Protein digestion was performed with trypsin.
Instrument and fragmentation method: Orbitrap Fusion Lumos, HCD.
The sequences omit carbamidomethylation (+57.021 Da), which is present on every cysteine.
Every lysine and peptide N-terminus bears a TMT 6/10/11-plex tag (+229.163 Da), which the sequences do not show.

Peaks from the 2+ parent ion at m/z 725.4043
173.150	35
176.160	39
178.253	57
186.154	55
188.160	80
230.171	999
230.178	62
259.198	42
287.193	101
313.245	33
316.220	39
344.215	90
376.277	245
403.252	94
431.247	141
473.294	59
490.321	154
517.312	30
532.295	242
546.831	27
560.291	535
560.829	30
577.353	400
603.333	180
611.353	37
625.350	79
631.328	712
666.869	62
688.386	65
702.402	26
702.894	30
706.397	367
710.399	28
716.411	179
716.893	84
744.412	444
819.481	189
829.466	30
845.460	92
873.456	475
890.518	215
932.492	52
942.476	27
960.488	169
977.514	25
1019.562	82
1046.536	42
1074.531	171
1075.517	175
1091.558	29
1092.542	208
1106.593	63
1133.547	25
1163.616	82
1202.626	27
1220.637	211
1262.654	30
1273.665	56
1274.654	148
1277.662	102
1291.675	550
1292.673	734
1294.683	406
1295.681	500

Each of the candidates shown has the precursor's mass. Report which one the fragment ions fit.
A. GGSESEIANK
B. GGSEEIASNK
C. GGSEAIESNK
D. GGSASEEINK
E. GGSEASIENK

GGSEAIESNK (C).

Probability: 99%
Fragment ions: intact tag at 230.171, a1 at 259.198, b1 at 287.193, a2 at 316.220, b2 at 344.215, y1 at 376.277, a3 at 403.252, b3 at 431.247, y2-NH3 at 473.294, y2 at 490.321, a4 at 532.295, b4 at 560.291, y3 at 577.353, a5 at 603.333, b5 at 631.328, y4-H2O at 688.386, y4 at 706.397, p-NH3^2 at 716.893, b6 at 744.412, y5 at 819.481, a7 at 845.460, b7 at 873.456, y6 at 890.518, a8 at 932.492, b8-H2O at 942.476, b8 at 960.488, y7 at 1019.562, a9 at 1046.536, b9 at 1074.531, y8 at 1106.593, y9 at 1163.616